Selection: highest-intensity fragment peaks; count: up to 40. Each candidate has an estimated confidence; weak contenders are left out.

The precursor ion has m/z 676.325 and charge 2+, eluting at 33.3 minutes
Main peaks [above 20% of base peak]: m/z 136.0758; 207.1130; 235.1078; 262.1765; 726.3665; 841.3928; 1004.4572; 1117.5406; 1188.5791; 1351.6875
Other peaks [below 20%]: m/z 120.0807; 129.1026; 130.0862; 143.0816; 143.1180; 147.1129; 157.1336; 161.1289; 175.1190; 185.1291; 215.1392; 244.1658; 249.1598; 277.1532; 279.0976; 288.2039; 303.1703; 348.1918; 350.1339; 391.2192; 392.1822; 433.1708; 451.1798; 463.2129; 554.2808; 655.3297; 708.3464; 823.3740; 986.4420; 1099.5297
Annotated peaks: 161.13 = y_1, 262.18 = y_2, 391.22 = y_3, 554.28 = y_4, 655.33 = y_5, 726.37 = y_6, 841.39 = y_7, 1004.46 = y_8, 1117.54 = y_9, 1188.58 = y_10, 235.11 = b_2, 348.19 = b_3, 143.12 = y_1-H2O, 244.17 = y_2-H2O, 986.44 = y_8-H2O, 1099.53 = y_9-H2O, 207.11 = a_2, 157.13 = int AL-CO, 185.13 = int AL, 249.16 = int LY-CO, 277.15 = int LY, 279.10 = int YD, 350.13 = int YDA, 392.18 = int LYD, 451.18 = int YDAT, 136.08 = immonium Y
Possible sequences:
- YALYDATYETK(me) (prob. 0.70)
- something else (prob. 0.30)
Precursor neutral mass: 1350.635 Da

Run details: Sampled organism(s): Homo sapiens. Sample details: material: laser-microdissected glomeruli (FFPE kidney biopsy). Proteolysis was carried out with trypsin.